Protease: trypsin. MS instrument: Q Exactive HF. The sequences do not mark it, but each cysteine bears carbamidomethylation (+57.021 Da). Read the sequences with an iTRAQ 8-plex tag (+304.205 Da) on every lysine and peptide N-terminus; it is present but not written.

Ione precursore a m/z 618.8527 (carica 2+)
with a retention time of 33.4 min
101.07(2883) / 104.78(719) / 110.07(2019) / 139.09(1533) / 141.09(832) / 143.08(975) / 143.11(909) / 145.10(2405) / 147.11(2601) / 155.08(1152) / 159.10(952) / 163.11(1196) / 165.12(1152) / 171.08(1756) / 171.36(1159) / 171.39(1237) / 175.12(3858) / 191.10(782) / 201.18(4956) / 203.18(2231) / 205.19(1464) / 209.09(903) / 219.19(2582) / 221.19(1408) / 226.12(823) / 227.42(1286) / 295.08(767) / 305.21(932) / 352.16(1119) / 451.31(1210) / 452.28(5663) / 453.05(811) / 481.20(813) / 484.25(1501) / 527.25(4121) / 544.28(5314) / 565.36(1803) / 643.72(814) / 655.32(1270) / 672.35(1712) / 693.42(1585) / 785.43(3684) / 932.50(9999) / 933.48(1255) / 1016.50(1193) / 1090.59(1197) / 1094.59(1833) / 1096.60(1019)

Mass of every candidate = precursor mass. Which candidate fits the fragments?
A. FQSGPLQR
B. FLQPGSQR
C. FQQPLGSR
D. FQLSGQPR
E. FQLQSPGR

Option B. How many b and y ions match? 3 for A, 7 for B, 3 for C, 5 for D and 5 for E.

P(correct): 0.90
Fragment matches: b1 452.28, y5 544.28, y5-NH3 527.25, y1 175.12, y7 785.43, immonium Q 101.07, b2 565.36, y6 672.35, b3 693.42, y6-NH3 655.32